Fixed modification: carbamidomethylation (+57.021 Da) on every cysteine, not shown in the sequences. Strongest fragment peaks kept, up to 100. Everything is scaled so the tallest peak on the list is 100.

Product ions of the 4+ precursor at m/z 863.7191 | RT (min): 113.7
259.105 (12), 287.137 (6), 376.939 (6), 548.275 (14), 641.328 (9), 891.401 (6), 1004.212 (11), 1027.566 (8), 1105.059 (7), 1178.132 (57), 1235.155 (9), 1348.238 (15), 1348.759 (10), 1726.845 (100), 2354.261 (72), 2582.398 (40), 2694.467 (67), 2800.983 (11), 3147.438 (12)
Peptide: NSGLASQVINIPPFQVDLSRRELSVNEEVIK (prob. 60%)
Neutral mass: 3450.847 Da
Identified fragments: 1178.132 [y20(2+)], 2582.398 [y22], 1348.238 [y23(2+)], 259.105 [b3], 1027.566 [y27(3+)], 287.137 [internal ASQ]

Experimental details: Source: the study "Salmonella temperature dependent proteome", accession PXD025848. The sample originates from Salmonella enterica subsp. enterica serovar Typhimurium str. 14028S. The study examines how Salmonella Typhimurium adapts its proteome to growth outside the host, combining nutrient-rich (LB) or minimal (PCN) medium with growth temperatures from 8 °C to 37 °C. Whole-cell lysates of wild-type cultures at late-log phase were analysed by label-free quantification, with three biological replicates per condition. Each lower temperature was compared with 37 °C in the same medium. Recorded for this sample: strain: 14028s (NCTC 12023); genotype: wild type; material: whole cell lysate; treatment: growth temperature 20 °C; medium: LB medium. Digest: trypsin. Acquisition instrument: Q Exactive.